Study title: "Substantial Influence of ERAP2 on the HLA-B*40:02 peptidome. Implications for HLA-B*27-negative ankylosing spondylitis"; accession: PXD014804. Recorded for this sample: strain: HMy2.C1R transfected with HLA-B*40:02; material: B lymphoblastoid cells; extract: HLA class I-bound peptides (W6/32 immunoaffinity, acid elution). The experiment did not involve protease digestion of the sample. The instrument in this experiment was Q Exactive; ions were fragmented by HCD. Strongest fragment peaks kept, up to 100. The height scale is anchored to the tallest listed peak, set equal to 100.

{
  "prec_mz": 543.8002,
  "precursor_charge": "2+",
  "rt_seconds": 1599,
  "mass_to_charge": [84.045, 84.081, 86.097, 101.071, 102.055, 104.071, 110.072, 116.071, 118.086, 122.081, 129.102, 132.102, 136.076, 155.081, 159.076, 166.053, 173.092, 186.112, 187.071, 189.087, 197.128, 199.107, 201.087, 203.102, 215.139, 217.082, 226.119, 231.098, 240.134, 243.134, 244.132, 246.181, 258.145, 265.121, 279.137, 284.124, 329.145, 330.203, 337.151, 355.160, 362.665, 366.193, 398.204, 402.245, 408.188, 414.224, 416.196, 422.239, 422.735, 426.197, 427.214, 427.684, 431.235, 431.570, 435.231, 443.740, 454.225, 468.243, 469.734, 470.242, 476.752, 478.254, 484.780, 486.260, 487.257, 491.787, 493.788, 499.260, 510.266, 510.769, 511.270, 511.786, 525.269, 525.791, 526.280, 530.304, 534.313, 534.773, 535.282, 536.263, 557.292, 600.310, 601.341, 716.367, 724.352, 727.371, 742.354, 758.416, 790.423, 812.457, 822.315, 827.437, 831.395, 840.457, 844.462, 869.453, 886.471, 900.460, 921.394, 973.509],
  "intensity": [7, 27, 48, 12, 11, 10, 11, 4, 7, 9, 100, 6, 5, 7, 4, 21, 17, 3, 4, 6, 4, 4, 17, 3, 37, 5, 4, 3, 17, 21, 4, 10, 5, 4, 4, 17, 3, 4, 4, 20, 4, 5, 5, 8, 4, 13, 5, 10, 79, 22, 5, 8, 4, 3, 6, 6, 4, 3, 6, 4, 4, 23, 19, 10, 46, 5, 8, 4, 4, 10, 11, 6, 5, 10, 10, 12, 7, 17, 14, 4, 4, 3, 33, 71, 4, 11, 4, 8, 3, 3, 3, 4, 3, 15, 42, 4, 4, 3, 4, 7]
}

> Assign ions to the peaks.
84.045 Imm-E-H2O
84.081 Imm-K-NH3
86.097 Imm-L/I
101.071 Imm-Q
102.055 Imm-E
132.102 y1
159.076 DA-CO internal
187.071 DA internal
215.139 a2
240.134 EK-H2O internal
243.134 b2
258.145 EK internal
402.245 y3
414.224 y7-NH3++
422.735 y7++
468.243 b4-H2O
469.734 b8-NH3++
478.254 b8++
486.260 b4
487.257 y8++
530.304 y4
535.282 prec-NH3++
557.292 b5
601.341 y5
716.367 y6
827.437 y7-NH3
844.462 y7
973.509 y8

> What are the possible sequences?
LEKDAQNRL [99%]

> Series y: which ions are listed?
y1, y3, y4, y5, y6, y7 and y8.

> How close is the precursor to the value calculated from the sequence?
Against the calculated m/z of 543.7987, the error is +2.7 ppm.

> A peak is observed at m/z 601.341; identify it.
The signal at m/z 601.341 corresponds to y5, namely the last 5 residues (AQNRL), charge 1+.